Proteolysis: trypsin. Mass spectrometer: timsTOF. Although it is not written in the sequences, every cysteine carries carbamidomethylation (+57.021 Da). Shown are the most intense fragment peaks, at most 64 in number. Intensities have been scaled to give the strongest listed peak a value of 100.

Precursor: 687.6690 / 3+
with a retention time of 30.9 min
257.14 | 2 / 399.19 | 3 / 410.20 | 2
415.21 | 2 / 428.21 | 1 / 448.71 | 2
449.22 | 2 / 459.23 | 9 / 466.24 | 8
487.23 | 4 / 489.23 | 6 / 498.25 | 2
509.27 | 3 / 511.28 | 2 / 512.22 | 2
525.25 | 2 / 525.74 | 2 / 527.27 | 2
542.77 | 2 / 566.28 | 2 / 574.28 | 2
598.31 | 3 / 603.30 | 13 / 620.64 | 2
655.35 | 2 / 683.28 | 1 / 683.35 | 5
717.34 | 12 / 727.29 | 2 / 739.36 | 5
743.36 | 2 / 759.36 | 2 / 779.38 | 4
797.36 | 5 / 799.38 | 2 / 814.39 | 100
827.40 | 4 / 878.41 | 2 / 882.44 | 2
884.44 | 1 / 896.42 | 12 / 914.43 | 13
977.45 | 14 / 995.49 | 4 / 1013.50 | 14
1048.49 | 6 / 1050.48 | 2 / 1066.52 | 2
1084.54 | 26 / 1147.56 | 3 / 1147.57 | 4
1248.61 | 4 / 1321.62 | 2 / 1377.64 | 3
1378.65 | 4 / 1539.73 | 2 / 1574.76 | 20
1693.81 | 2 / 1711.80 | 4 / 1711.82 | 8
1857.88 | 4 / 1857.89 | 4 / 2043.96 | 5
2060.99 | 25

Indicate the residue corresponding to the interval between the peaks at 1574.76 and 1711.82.
For a gap of 137.06, the match is histidine (H), with residue mass 137.06.

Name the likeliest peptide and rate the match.
- TTFHPVGSSVAYPNHYQR	confident

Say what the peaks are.
814.39: y6, 1084.54: b11, 2060.99: precursor, 1574.76: y14, 977.45: y7, 1013.50: b10, 603.30: y4, 914.43: b9, 896.42: b9-H2O, 717.34: y5, 459.23: a4, 1711.82: y15, 466.24: y3, 1048.49: y8, 489.23: y7^2+, 797.36: y6-NH3, 683.35: b6, 739.36: y13^2+, 1378.65: y12, 487.23: b4, 827.40: b8, 995.49: b10-H2O, 1147.57: y9, 779.38: y14-NH3^2+, 399.19: y6-NH3^2+, 449.22: y3-NH3, 1693.81: y15-H2O, 498.25: b10-H2O^2+, 1066.52: b11-H2O, 655.35: a6, 566.28: b5-H2O, 512.22: int(YPNH), 542.77: b11^2+, 574.28: y9^2+, 448.71: b9-H2O^2+, 1321.62: y11, 428.21: int(PVGSS)

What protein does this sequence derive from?
Zona pellucida sperm-binding protein 2 (ZP2, Q9BH10), residues 570 to 587.

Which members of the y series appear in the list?
y3, y4, y5, y6, y7, y8, y9, y11, y12, y13, y14 and y15.